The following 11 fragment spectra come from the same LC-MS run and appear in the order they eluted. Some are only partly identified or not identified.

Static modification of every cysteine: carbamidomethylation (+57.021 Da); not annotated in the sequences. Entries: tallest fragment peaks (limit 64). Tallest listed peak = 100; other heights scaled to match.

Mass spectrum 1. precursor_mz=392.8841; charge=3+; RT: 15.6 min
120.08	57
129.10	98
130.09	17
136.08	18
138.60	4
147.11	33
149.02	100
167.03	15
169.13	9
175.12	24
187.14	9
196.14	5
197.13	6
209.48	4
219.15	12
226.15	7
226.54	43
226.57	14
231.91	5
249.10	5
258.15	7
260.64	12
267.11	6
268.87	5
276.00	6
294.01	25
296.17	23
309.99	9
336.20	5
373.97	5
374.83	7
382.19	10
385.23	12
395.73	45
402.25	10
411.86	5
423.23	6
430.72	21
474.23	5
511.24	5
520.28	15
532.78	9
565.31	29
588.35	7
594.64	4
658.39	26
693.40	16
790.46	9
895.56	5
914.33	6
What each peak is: 175.12 (y(1) +R); 402.25 (y(3) +VQ); 565.31 (y(4) +Y); 693.40 (y(5) +K); 790.46 (y(6) +P); 395.73 (y(6)++); 197.13 (b(2)-H2O); 187.14 (a(2)); 136.08 (imm Y)
Candidate sequences:
  ITGDPKYVQR, probability 0.90
Molecular formula: C52H85N15O16
Calculated monoisotopic mass: 1175.6299 Da
Precursor mass error: +0.5 ppm
Source protein: alpha-1,2-Mannosidase (FOMPIDRAFT_59833, S8E667)
Neutral mass: 1175.630 Da
Stretches of unproven order: I1-D4, V8-Q9

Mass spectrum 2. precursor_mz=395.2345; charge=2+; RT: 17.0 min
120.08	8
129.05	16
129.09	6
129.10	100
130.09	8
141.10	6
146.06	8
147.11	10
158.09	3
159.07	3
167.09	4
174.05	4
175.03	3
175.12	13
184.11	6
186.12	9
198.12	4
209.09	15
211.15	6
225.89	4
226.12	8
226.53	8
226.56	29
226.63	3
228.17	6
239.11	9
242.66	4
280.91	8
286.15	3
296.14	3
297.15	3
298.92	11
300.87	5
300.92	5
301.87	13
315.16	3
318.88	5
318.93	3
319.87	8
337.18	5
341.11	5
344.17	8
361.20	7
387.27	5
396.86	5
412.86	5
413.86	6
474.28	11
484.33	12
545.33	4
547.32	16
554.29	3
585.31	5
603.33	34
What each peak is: nothing assigned
Candidate sequences: none found
Neutral mass: 788.454 Da

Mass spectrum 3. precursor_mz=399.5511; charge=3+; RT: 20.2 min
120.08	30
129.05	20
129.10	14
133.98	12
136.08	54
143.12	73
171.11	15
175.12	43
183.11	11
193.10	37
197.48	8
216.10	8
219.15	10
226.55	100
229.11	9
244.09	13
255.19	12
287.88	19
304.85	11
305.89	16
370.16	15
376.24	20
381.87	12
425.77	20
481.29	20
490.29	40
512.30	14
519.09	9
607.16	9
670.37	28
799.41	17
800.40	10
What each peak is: 175.12 (y(1) +R); 512.30 (y(4) +ISH); 670.37 (y(6) +GT); 799.41 (y(7) +E); 171.11 (b(2) +AV); 143.12 (a(2))
Candidate sequences:
  AVLNEGTISHR, probability 0.85
  something else, probability 0.15
Molecular formula: C50H85N17O17
Calculated monoisotopic mass: 1195.6309 Da
Precursor mass error: +0.4 ppm
Neutral mass: 1195.631 Da
Stretches of unproven order: A1-V2, L3-N4, G6-T7, I8-H10

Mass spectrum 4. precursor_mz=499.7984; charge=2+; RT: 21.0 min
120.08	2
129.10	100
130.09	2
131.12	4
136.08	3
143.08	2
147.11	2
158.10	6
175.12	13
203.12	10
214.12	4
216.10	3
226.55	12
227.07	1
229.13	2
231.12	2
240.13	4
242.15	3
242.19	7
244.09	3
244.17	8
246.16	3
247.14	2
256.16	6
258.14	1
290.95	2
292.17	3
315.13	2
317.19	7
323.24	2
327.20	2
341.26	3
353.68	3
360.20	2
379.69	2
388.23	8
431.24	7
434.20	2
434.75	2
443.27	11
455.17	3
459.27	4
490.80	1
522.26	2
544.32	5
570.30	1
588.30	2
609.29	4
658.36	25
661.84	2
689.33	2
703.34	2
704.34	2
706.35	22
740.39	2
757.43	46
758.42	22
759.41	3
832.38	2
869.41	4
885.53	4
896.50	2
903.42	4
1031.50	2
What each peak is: nothing assigned
Candidate sequences: no reliable match
Neutral mass: 997.582 Da
Seems to contain ions of: IKVNLANAR, charge 2, m/z 499.81; its peaks: 175.12 (y(1)); 242.19 (b(2)); 246.16 (y(2)); 341.26 (b(3)); 360.20 (y(3)); 431.24 (y(4)); 544.32 (y(5)); 658.36 (y(6)); 757.43 (y(7))

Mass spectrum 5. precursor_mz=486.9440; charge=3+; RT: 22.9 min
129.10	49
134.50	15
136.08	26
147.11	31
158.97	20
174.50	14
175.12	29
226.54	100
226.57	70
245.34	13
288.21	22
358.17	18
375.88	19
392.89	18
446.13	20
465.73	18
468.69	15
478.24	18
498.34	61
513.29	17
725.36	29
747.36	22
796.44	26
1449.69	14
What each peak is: nothing assigned
Candidate sequences: no peptide assigned
Neutral mass: 1457.810 Da

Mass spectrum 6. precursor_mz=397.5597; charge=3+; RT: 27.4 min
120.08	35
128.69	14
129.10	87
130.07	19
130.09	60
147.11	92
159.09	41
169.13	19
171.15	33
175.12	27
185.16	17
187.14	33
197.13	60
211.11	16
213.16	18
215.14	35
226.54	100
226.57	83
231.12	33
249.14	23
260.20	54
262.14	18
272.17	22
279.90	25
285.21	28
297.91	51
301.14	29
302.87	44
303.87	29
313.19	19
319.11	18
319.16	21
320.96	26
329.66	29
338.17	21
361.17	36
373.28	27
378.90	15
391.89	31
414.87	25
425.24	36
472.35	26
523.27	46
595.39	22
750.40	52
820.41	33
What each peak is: nothing assigned
Candidate sequences: no reliable match
Neutral mass: 1189.657 Da

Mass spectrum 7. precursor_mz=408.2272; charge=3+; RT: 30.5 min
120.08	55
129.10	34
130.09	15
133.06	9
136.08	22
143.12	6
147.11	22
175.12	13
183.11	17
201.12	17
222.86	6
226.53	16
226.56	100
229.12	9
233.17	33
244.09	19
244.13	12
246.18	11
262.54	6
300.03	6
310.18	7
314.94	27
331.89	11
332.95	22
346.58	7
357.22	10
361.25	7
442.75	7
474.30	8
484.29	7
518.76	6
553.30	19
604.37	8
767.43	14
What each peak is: 147.11 (y(1) +K); 361.25 (y(3) +LT); 604.37 (y(5) +KD); 767.43 (y(6) +Y); 229.12 (b(2) +ID); 129.10 (y(1)-H2O); 130.09 (y(1)-NH3); 201.12 (a(2)); 136.08 (imm Y)
Candidate sequences:
  IDQVYKDLTK, probability 0.90
Molecular formula: C55H91N13O18
Calculated monoisotopic mass: 1221.6605 Da
Precursor mass error: -0.6 ppm
Neutral mass: 1221.660 Da
Stretches of unproven order: I1-D2, Q3-V4, K6-D7, L8-T9

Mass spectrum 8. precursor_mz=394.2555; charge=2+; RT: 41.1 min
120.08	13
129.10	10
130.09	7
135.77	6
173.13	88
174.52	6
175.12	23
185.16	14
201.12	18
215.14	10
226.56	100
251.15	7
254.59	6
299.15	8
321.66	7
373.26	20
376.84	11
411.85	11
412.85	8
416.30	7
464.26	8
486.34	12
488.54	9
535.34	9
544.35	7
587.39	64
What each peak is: 175.12 (y(1) +R); 373.26 (y(3) +VV); 486.34 (y(4) +L); 587.39 (y(5) +T); 201.12 (b(2) +SL); 173.13 (a(2)); 215.14 (int(LT))
Candidate sequences:
  SLTLVVR, probability 0.75
  something else, probability 0.25
Neutral mass: 786.496 Da

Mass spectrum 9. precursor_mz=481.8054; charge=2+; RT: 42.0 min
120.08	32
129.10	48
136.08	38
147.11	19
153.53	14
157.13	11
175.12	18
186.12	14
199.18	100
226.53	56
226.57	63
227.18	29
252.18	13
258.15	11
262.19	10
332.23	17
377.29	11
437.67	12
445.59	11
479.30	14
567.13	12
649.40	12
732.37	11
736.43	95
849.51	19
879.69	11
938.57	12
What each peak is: 147.11 (y(1) +K); 332.23 (y(3) +GK); 479.30 (y(4) +F); 649.40 (y(6) +GL); 736.43 (y(7) +S); 849.51 (y(8) +L); 227.18 (b(2) +LL); 129.10 (y(1)-H2O); 199.18 (a(2)); 186.12 (int(GK)); 258.15 (int(LSG)); 120.08 (imm F)
Candidate sequences:
  LLSGLFGKK, probability 0.95
Molecular formula: C46H79N11O11
Calculated monoisotopic mass: 961.5961 Da
Precursor mass error: +0.2 ppm
Source protein: ADP-ribosylation factor (DAEQUDRAFT_722695, A0A165SV90)
Neutral mass: 961.596 Da
Stretches of unproven order: G4-L5, G7-K8

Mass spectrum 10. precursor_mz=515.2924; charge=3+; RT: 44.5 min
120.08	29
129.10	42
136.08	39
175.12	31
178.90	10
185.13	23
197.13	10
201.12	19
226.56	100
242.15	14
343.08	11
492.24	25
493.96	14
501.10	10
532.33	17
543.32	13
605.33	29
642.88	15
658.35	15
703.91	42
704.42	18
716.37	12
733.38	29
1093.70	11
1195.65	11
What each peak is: nothing assigned
Candidate sequences: unidentified
Neutral mass: 1542.855 Da

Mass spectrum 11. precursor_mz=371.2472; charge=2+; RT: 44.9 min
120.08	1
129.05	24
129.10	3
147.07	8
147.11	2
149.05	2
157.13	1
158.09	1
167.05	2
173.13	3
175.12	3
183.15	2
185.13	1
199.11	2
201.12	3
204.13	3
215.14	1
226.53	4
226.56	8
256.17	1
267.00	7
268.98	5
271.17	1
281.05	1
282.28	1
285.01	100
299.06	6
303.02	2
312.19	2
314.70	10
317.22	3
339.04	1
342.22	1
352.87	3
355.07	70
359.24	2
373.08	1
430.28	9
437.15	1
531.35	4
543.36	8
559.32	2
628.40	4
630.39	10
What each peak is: 147.11 (y(1) +K); 204.13 (y(2) +G); 317.22 (y(3) +L); 531.35 (y(5) +TI); 628.40 (y(6) +P); 314.70 (y(6)++); 312.19 (b(3) +LPT); 129.10 (y(1)-H2O); 183.15 (a(2))
Candidate sequences:
  LPTILGK, probability 0.85
  something else, probability 0.15
Molecular formula: C35H64N8O9
Calculated monoisotopic mass: 740.4796 Da
Precursor mass error: +0.3 ppm
Neutral mass: 740.480 Da
Stretches of unproven order: none

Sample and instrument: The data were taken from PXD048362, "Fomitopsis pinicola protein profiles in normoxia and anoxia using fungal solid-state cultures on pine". In terms of species, the sample is from Fomitopsis pinicola. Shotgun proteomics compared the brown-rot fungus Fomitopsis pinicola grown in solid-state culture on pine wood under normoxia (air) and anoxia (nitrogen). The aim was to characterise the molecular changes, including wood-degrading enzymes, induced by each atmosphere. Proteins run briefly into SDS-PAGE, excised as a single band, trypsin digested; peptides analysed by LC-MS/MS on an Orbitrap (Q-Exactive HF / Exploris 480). Proteins were proteolysed with trypsin. MS/MS acquired on Orbitrap Exploris 480.